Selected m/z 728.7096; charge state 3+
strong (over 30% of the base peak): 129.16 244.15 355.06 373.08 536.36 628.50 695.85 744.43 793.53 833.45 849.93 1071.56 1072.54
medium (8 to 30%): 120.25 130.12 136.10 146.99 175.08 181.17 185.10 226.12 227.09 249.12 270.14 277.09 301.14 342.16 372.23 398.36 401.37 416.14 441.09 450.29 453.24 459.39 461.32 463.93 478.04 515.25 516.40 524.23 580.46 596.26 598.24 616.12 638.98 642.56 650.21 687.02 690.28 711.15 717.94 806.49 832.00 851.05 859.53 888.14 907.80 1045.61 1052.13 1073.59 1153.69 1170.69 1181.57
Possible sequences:
- ENEILATDKVPDDIREQAK, probability 99%
Chemical formula: C92H154N26O35
Calculated mass: 2183.1070 Da
Error: -0.0 ppm
Intensity explained: 39%
Bonds covered: 9 of 18
Neutral mass: 2183.107 Da
Residues whose order the peaks leave open: E1-N2, A6-K9, P11-D12, I14-A18
Ion assignments: 129.16 [y1-H2O]; 146.99 [y1]; 226.12 [b2-H2O]; 244.15 [b2]; 355.06 [b3-H2O]; 373.08 [b3]; 536.36 [y9++]; 744.43 [y6]; 793.53 [y14++]; 849.93 [y15++]; 859.53 [y7]; 1071.56 [y9]; 1072.54 [y9 M+1]; 1170.69 [y10]

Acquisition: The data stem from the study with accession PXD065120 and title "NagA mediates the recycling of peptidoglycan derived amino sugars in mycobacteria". Organism(s): Mycolicibacterium smegmatis. Experimental condition: material: whole cells; medium: Middlebrook 7H9; time: mid-exponential phase (OD600 0.8); genotype: nagA deletion mutant. The sample was digested using trypsin. Run on Orbitrap Fusion. Fragment masses are of low resolution, good to about 0.5 m/z.